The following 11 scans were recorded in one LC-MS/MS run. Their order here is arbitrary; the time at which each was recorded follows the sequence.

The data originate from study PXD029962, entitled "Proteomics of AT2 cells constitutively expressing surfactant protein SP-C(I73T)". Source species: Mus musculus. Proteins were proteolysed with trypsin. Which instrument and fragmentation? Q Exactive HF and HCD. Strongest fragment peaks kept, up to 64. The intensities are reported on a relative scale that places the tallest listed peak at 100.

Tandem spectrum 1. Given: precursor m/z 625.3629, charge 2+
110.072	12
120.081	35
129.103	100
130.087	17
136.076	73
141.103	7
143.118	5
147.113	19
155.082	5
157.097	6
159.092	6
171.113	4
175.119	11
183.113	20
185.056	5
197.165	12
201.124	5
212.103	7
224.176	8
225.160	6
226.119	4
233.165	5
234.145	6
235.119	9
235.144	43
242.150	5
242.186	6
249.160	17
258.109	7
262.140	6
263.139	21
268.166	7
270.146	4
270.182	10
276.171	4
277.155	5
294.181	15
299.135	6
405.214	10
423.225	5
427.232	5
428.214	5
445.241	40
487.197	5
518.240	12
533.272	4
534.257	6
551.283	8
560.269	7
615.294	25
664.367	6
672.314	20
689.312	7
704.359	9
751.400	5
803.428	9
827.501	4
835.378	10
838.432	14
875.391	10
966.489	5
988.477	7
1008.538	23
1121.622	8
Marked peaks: 120.081 imm(F) | 129.103 y1-H2O | 130.087 y1-NH3 | 147.113 y1 | 224.176 b2-H2O | 225.160 b2-NH3 | 242.186 b2 | 276.171 y2-H2O | 277.155 y2-NH3 | 294.181 y2 | 405.214 y3-H2O | 423.225 y3 | 533.272 y4-H2O | 534.257 y4-NH3 | 551.283 y4 | 664.367 y5 | 751.400 y6 | 827.501 b8 | 838.432 y7 | 1008.538 y9 | 1121.622 y10
Candidate: KLGISSLQEFK
Match confidence: 0.99
Apparently also in the isolation window: GVLFYGPPGC(+57.02)GK, charge 2, m/z 626.31; its peaks: 157.097 b2 | 270.182 b3 | 518.240 y5 | 615.294 y6 | 672.314 y7 | 835.378 y8
tR = 75.5 min

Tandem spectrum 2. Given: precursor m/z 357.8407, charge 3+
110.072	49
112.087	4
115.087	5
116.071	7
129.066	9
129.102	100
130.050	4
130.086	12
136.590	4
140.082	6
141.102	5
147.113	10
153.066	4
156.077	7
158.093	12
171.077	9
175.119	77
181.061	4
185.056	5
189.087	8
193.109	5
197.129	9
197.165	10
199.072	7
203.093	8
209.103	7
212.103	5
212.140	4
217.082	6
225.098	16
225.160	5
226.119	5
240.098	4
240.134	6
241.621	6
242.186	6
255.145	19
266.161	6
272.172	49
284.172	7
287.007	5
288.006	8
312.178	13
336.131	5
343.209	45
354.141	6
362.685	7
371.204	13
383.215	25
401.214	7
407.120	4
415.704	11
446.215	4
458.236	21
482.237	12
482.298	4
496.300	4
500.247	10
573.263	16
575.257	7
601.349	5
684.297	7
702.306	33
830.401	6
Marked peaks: 110.072 imm(H) | 129.102 y1-H2O | 130.086 y1-NH3 | 147.113 y1 | 185.056 b2-NH3 | 241.621 y4-H2O 2+ | 266.161 y2-H2O | 284.172 y2 | 362.685 y6-NH3 2+ | 371.204 y3 | 482.237 y4-H2O | 500.247 y4 | 684.297 b6-NH3
Candidate: NSEQIESHK
Match confidence: 0.99
Apparently also in the isolation window: KIKEDDAPR, charge 3, m/z 357.87; its peaks: 175.119 y1 | 242.186 b2 | 272.172 y2 | 343.209 y3 | 458.236 y4 | 573.263 y5 | 702.306 y6 | 830.401 y7
tR = 7.5 min

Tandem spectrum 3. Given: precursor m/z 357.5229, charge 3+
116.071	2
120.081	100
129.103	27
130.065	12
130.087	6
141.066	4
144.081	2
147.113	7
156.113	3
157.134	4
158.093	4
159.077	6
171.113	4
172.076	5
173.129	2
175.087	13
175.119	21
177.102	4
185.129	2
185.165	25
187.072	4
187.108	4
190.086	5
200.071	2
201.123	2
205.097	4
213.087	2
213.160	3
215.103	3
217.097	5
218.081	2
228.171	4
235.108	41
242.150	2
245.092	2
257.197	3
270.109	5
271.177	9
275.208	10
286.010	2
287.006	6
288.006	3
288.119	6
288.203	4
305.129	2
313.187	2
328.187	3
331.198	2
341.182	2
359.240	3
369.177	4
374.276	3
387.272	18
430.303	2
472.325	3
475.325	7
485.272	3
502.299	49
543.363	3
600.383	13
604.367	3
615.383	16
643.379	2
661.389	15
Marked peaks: 120.081 imm(F) | 129.103 y1-H2O | 130.087 y1-NH3 | 147.113 y1 | 235.108 a2 | 245.092 b2-H2O | 257.197 y2-H2O | 270.109 int(GET-H2O) | 275.208 y2 | 288.119 int(GET) | 331.198 y6 2+ | 374.276 y3 | 475.325 y4 | 604.367 y5 | 643.379 y6-H2O | 661.389 y6
Candidate: DFFGETVKK
Match confidence: 0.99
tR = 52.3 min

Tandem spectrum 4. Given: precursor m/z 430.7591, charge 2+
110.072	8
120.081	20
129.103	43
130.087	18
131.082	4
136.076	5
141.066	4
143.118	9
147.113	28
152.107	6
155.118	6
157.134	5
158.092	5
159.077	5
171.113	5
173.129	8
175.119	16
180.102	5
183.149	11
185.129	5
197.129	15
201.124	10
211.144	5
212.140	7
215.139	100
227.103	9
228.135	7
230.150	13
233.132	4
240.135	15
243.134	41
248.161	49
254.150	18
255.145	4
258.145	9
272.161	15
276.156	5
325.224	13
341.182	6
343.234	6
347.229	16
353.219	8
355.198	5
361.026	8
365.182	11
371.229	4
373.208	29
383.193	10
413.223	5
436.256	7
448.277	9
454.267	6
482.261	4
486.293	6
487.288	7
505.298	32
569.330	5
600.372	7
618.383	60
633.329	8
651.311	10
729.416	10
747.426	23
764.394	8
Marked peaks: 129.103 y1-H2O | 130.087 y1-NH3 | 131.082 int(GT-CO) | 141.066 int(GT-H2O) | 143.118 int(LG-CO) | 147.113 y1 | 159.077 int(GT) | 171.113 int(LG) | 173.129 int(TV-CO) | 201.124 int(TV) | 215.139 a2 | 230.150 y2-H2O | 240.135 int(GTV-H2O) | 243.134 b2 | 248.161 y2 | 254.150 int(LGT-H2O) | 258.145 int(GTV) | 272.161 int(LGT) | 347.229 y3 | 371.229 int(LGTV) | 448.277 y4 | 487.288 y5-H2O | 505.298 y5 | 600.372 y6-H2O | 618.383 y6 | 729.416 y7-H2O | 747.426 y7
Candidate: LELGTVTK
Match confidence: 0.99
tR = 43.1 min

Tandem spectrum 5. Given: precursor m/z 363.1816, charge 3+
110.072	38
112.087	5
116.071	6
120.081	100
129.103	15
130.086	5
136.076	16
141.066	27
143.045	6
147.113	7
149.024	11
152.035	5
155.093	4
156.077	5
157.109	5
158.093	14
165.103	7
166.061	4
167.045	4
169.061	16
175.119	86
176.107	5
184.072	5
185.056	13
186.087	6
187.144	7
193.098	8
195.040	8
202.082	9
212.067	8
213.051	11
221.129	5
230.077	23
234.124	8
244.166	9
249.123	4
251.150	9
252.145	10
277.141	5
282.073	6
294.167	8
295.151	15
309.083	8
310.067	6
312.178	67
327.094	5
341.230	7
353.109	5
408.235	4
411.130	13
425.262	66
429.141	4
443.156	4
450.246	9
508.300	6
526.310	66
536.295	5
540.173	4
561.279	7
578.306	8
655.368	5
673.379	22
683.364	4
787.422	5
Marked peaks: 110.072 imm(H) | 112.087 imm(R-NH3) | 120.081 imm(F) | 157.109 y1-H2O | 158.093 a2 | 169.061 b2-NH3 | 175.119 y1 | 186.087 b2 | 202.082 int(ND-CO) | 221.129 int(FT-CO) | 230.077 int(ND) | 249.123 int(FT) | 251.150 int(IH) | 294.167 y2-H2O | 295.151 y2-NH3 | 312.178 y2 | 408.235 y3-NH3 | 425.262 y3 | 508.300 y4-H2O | 526.310 y4 | 655.368 y5-H2O | 673.379 y5 | 787.422 y6
Candidate: ANDNFTIHR
Match confidence: 0.99
tR = 24.3 min

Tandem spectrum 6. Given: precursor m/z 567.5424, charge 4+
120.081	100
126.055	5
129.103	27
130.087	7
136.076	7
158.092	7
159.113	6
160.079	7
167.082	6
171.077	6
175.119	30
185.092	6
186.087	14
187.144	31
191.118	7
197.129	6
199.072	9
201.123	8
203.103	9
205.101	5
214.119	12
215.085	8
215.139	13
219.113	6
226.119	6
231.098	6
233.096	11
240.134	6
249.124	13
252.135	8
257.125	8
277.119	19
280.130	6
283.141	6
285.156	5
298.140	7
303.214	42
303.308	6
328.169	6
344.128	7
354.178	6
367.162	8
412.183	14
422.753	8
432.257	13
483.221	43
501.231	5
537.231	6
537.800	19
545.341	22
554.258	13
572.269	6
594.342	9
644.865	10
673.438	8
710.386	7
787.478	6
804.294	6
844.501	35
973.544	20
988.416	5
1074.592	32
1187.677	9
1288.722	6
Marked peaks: 120.081 imm(F) | 158.092 y1-NH3 | 175.119 y1 | 186.087 int(NA) | 187.144 int(TL-CO) | 191.118 int(AF-CO) | 197.129 int(TL-H2O) | 199.072 b2-H2O | 203.103 int(TE-CO) | 205.101 int(MT-CO) | 214.119 int(VN) | 215.085 int(MT-H2O) | 215.139 int(TL) | 219.113 int(AF) | 231.098 int(TE) | 233.096 int(MT) | 249.124 int(FE-CO) | 257.125 int(NAA) | 277.119 int(FE) | 285.156 int(VNA) | 298.140 b3-H2O | 303.214 y2 | 412.183 b4-H2O | 422.753 y7 2+ | 432.257 y3 | 483.221 b5-H2O | 501.231 b5 | 537.800 y9 2+ | 545.341 y4 | 554.258 b6-H2O | 572.269 b6 | 594.342 y10 2+ | 644.865 y11 2+ | 673.438 y5 | 710.386 y12 2+ | 787.478 y6 | 844.501 y7 | 973.544 y8 | 1074.592 y9 | 1187.677 y10 | 1288.722 y11
Candidate: ESVNAAFEMTLTEGNKLEKR
Match confidence: 0.99
tR = 97.6 min

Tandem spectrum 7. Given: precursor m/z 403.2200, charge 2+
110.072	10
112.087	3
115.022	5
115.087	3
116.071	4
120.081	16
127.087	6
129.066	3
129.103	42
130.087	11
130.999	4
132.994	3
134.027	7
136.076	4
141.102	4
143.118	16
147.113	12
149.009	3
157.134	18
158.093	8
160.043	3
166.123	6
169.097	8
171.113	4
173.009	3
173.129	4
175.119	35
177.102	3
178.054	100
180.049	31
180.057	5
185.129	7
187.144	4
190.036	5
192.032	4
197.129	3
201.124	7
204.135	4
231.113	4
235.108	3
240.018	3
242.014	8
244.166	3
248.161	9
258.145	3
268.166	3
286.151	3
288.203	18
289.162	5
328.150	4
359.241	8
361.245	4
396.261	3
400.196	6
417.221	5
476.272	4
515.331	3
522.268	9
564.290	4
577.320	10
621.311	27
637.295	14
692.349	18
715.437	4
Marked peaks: 112.087 imm(R-NH3) | 120.081 imm(F) | 157.134 a2 | 158.093 y1-NH3 | 175.119 y1 | 185.129 b2 | 286.151 y2-NH3 | 400.196 y3-NH3 | 417.221 y3 | 564.290 y4 | 621.311 y5 | 692.349 y6
Candidate: LAGFNQR
Match confidence: 0.99
tR = 26.8 min

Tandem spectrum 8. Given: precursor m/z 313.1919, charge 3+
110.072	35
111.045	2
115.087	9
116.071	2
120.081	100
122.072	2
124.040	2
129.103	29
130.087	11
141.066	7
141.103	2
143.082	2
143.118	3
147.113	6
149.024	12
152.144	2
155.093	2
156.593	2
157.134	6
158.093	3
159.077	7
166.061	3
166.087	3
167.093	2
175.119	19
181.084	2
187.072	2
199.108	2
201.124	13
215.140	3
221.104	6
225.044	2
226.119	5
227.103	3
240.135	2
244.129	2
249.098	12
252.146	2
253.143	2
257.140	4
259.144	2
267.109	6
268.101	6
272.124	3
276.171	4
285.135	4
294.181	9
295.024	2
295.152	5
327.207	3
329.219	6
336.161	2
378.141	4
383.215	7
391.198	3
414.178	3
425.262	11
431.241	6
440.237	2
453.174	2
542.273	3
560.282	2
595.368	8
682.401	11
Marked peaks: 110.072 imm(H) | 115.087 a2 | 143.082 b2 | 156.593 y2 2+ | 158.093 y1-NH3 | 175.119 y1 | 295.152 y2-NH3 | 425.262 y3 | 595.368 y5 | 682.401 y6
Candidate: AALSGLLHR
Match confidence: 0.99
tR = 56.8 min

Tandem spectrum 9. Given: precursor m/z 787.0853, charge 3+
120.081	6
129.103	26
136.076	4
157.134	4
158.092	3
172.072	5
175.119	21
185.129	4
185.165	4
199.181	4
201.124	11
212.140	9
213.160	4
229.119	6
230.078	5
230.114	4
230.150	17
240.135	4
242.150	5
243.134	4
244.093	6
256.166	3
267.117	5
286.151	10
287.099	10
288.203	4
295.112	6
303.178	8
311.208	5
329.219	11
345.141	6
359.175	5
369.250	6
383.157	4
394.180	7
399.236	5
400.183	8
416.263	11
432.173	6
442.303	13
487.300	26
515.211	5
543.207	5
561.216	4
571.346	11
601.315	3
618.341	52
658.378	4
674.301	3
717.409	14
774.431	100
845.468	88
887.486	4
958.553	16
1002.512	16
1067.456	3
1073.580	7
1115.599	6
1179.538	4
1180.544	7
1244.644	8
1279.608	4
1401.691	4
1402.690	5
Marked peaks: 157.134 int(LA-CO) | 158.092 y1-NH3 | 172.072 int(GN) | 175.119 y1 | 185.129 int(LA) | 185.165 int(VI-CO) | 201.124 int(DL-CO) | 212.140 b2-H2O | 213.160 int(VI) | 229.119 int(DL) | 230.078 int(ND) | 230.114 int(TQ) | 230.150 b2 | 242.150 int(LQ) | 243.134 int(IE) | 244.093 int(QD) | 286.151 y2-NH3 | 287.099 int(GND) | 303.178 y2 | 311.208 b3-H2O | 329.219 b3 | 345.141 int(TQD) | 359.175 int(AGVM) | 399.236 y3-NH3 | 400.183 int(DLGN) | 416.263 y3 | 432.173 int(STQD) | 442.303 b4 | 487.300 y4 | 571.346 b5 | 601.315 y5-NH3 | 618.341 y5 | 658.378 b6 | 717.409 y6 | 774.431 y7 | 845.468 y8 | 887.486 b8 | 958.553 y9 | 1002.512 b9 | 1073.580 y10 | 1115.599 b10 | 1244.644 y12 | 1401.691 b13 | 1402.690 b13 isotope
Candidate: TKVIESTQDLGNDLAGVMALQR
Match confidence: 0.99
tR = 106.0 min

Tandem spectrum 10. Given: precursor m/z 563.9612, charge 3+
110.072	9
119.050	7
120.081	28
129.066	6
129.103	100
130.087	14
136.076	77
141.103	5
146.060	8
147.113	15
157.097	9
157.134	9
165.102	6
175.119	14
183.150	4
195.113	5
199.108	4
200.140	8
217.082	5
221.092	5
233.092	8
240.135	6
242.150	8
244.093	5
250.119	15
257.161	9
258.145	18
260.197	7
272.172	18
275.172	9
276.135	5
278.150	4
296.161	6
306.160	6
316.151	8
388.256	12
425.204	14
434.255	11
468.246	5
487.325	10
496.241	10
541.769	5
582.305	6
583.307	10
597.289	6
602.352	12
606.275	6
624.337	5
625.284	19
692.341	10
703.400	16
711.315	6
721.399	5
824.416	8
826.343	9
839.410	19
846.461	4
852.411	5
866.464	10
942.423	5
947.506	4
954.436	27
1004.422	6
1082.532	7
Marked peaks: 129.103 y1-H2O | 130.087 y1-NH3 | 136.076 imm(Y) | 147.113 y1 | 200.140 b2 | 257.161 y2-H2O | 258.145 y2-NH3 | 275.172 y2 | 278.150 int(PPT-H2O) | 296.161 int(PPT) | 316.151 int(TDV) | 388.256 y3 | 425.204 int(PPTE) | 487.325 y4 | 496.241 int(PPTEA) | 602.352 y5 | 624.337 b6 | 625.284 int(PPTEAE) | 703.400 y6 | 824.416 b8 | 866.464 y7
Candidate: AKPPTEAEYTDVLQK
Match confidence: 0.99
tR = 54.2 min

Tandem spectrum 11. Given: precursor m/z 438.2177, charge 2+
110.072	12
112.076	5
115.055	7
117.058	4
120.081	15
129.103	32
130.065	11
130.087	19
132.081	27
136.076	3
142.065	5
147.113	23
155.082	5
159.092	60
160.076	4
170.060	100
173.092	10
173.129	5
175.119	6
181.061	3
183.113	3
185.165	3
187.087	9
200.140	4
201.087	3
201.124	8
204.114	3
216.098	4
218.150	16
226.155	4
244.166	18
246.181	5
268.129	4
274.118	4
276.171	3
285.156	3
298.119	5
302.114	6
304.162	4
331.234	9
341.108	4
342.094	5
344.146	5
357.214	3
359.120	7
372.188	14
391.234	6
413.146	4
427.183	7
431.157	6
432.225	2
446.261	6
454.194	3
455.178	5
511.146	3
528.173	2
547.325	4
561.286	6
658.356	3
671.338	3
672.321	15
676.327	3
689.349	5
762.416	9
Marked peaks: 129.103 y1-H2O | 130.087 y1-NH3 | 147.113 y1 | 159.092 imm(W) | 200.140 y2-H2O | 201.124 y2-NH3 | 218.150 y2 | 298.119 b2-NH3 | 331.234 y3 | 344.146 int(DDL) | 359.120 int(QDD) | 413.146 b3-NH3 | 446.261 y4 | 528.173 b4-NH3 | 561.286 y5 | 671.338 y6-H2O | 672.321 y6-NH3 | 689.349 y6
Candidate: WQDDLAK
Match confidence: 0.99
tR = 32.6 min